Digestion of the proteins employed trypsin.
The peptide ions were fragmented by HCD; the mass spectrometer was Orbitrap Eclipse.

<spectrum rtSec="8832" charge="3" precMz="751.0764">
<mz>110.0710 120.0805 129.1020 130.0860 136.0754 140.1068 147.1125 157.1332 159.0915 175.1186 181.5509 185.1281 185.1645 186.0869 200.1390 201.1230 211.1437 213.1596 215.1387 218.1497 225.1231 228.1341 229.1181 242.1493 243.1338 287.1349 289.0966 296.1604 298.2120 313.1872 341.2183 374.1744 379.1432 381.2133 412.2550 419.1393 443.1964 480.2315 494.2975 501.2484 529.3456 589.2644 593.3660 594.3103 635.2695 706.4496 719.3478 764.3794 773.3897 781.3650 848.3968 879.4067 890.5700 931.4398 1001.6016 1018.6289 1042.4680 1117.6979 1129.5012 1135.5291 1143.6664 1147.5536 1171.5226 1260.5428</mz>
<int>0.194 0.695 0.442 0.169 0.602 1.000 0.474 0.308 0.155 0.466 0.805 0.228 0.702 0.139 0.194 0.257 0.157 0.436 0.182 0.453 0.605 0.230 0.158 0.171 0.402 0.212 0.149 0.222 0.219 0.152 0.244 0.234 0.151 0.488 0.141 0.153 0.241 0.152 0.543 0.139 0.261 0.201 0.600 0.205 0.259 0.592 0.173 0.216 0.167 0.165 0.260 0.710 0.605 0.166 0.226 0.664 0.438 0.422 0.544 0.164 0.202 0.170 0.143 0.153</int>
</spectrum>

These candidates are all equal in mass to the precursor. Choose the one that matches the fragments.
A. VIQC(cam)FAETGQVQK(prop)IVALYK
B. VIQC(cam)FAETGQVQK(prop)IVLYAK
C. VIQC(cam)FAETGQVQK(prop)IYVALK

Option B.

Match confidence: probable, 90%
Annotated peaks:
immonium F 120.0805
y1-H2O 129.1020
y1-NH3 130.0860
immonium Y 136.0754
y1 147.1125
a2 185.1645
internal-GQ 186.0869
y2-H2O 200.1390
y2-NH3 201.1230
b2 213.1596
y2 218.1497
internal-QV 228.1341
internal-IQ 242.1493
internal-TGQ 287.1349
internal-QC(cam) 289.0966
internal-K(prop)I 298.2120
internal-QK(prop) 313.1872
b3 341.2183
internal-C(cam)FA 379.1432
y3 381.2133
internal-VQK(prop) 412.2550
y4 494.2975
b4 501.2484
y5 593.3660
y6 706.4496
b6 719.3478
b13-H2O^2 764.3794
b13^2 773.3897
b7 848.3968
y7 890.5700
b8-H2O 931.4398
y8-NH3 1001.6016
y8 1018.6289
y9 1117.6979